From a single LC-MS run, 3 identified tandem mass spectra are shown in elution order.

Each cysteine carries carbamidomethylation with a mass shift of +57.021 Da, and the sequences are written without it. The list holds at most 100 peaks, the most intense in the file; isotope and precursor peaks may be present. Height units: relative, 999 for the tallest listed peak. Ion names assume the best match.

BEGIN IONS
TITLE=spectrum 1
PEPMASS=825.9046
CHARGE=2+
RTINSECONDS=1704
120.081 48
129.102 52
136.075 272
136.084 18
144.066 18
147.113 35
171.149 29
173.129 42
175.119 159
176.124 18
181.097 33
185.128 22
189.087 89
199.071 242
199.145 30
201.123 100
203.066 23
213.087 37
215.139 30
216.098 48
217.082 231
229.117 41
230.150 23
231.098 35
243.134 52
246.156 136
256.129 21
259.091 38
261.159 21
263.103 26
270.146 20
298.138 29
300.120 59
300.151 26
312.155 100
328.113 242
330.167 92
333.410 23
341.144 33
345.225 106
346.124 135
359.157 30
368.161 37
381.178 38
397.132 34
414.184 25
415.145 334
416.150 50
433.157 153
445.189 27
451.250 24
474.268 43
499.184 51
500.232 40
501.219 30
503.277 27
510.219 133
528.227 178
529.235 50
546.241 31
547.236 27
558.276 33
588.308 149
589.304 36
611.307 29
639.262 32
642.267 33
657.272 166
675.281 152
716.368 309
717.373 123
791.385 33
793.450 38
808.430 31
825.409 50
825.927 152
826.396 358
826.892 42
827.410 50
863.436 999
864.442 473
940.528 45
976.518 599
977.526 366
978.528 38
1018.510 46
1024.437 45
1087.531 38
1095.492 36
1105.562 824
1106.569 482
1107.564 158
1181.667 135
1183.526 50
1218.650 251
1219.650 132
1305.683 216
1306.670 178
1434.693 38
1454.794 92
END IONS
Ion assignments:
m/z 175.12: y1
m/z 246.16: y2
m/z 345.23: y3
m/z 474.27: y4
m/z 588.31: y5
m/z 716.37: y6
m/z 863.44: y7
m/z 976.52: y8
m/z 1105.56: y9
m/z 1218.65: y10
m/z 1305.68: y11
m/z 217.08: b2
m/z 346.12: b3
m/z 433.16: b4
m/z 546.24: b5
m/z 675.28: b6
m/z 199.07: b2-H2O
m/z 328.11: b3-H2O
m/z 415.15: b4-H2O
m/z 528.23: b5-H2O
m/z 657.27: b6-H2O
m/z 189.09: a2
m/z 173.13: internal SL-CO
m/z 201.12: internal SL
m/z 213.09: internal TE-H2O
m/z 215.14: internal LE-CO
m/z 229.12: internal EV
m/z 231.10: internal TE
m/z 243.13: internal LE
m/z 261.16: internal IF
m/z 312.16: internal ESL-H2O
m/z 330.17: internal ESL
m/z 120.08: imm(F)
m/z 176.12: y1 isotope
m/z 416.15: b4-H2O isotope
m/z 529.24: b5-H2O isotope
m/z 717.37: y6 isotope
m/z 864.44: y7 isotope
m/z 977.53: y8 isotope
m/z 978.53: y8 2nd isotope
m/z 1106.57: y9 isotope
m/z 1107.56: y9 2nd isotope
m/z 1219.65: y10 isotope
Proposed sequence: DTESLEIFQNEVAR
Confidence: very strong

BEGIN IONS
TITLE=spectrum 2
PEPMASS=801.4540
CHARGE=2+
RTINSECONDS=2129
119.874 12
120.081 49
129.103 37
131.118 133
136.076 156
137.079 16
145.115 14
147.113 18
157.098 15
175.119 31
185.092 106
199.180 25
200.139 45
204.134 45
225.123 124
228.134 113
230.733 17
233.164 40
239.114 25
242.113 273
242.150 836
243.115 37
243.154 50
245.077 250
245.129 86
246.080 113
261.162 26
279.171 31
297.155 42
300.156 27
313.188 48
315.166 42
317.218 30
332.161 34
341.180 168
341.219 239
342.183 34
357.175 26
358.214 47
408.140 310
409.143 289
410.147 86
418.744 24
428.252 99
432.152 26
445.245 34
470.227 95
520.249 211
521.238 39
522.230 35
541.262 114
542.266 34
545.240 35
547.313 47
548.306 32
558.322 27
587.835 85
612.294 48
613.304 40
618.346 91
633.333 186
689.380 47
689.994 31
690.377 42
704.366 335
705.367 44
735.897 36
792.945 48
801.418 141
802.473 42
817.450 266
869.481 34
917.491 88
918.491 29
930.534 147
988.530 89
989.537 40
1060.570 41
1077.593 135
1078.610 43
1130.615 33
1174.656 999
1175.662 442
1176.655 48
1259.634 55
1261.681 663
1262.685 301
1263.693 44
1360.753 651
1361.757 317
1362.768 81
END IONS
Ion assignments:
m/z 175.12: y1
m/z 520.25: y5
m/z 633.33: y6
m/z 704.37: y7
m/z 817.45: y8
m/z 930.53: y9
m/z 1077.59: y10
m/z 1174.66: y11
m/z 587.84: y11++
m/z 1261.68: y12
m/z 1360.75: y13
m/z 242.15: b2
m/z 341.22: b3
m/z 428.25: b4
m/z 245.13: y2-NH3
m/z 1060.57: y10-NH3
m/z 735.90: y14-H2O++
m/z 225.12: b2-NH3
m/z 792.95: precursor-NH3++
m/z 157.10: internal SP-CO
m/z 185.09: internal SP
m/z 200.14: internal QV-CO
m/z 228.13: internal QV
m/z 233.16: internal FL-CO
m/z 261.16: internal FL
m/z 297.16: internal QVS-H2O
m/z 315.17: internal QVS
m/z 332.16: internal SPF
m/z 358.21: internal PFL
m/z 445.25: internal SPFL
m/z 120.08: imm(F)
m/z 243.15: b2 isotope
m/z 705.37: y7 isotope
m/z 1175.66: y11 isotope
m/z 1262.69: y12 isotope
m/z 1263.69: y12 2nd isotope
m/z 1361.76: y13 isotope
m/z 1362.77: y13 2nd isotope
Proposed sequence: IQVSPFLLALSGNSR
Confidence: very strong

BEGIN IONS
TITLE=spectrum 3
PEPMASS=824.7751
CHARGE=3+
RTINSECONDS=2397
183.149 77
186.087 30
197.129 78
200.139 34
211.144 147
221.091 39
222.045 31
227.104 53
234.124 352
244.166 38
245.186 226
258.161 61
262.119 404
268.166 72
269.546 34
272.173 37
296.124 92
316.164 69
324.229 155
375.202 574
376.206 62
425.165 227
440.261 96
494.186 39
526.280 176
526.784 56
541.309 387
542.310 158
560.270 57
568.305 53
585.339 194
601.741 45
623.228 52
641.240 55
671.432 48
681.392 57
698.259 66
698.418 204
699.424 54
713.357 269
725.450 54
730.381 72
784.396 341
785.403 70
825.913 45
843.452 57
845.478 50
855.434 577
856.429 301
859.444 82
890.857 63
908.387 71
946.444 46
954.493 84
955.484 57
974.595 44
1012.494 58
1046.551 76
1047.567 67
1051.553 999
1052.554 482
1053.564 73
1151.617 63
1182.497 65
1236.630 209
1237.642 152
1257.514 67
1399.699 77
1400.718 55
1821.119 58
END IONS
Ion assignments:
m/z 272.17: y2
m/z 440.26: y4
m/z 541.31: y5
m/z 713.36: y7
m/z 784.40: y8
m/z 855.43: y9
m/z 954.49: y10
m/z 1051.55: y11
m/z 526.28: y11++
m/z 1236.63: y13
m/z 1399.70: y14
m/z 262.12: b2
m/z 375.20: b3
m/z 585.34: b5
m/z 698.42: b6
m/z 568.31: b5-NH3
m/z 681.39: b6-NH3
m/z 234.12: a2
m/z 183.15: internal LP-CO
m/z 186.09: internal GQ
m/z 197.13: internal PV
m/z 211.14: internal LP
m/z 221.09: internal YG
m/z 268.17: internal PVA
m/z 324.23: internal LPI
m/z 376.21: b3 isotope
m/z 526.78: y11++ isotope
m/z 542.31: y5 isotope
m/z 699.42: b6 isotope
m/z 785.40: y8 isotope
m/z 856.43: y9 isotope
m/z 1052.55: y11 isotope
m/z 1053.56: y11 2nd isotope
m/z 1237.64: y13 isotope
Proposed sequence: NFLPILFNLYGQPVAAGDTPAPR selected as M+1
Confidence: strong

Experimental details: Sample from Homo sapiens. Sample details: run type: fraction series; strain: Hep3B; material: cells; health: hepatocellular carcinoma; method: Q Exactive, data-dependent LC-MS/MS; fraction: fraction 22. Peptide fragmentation: HCD.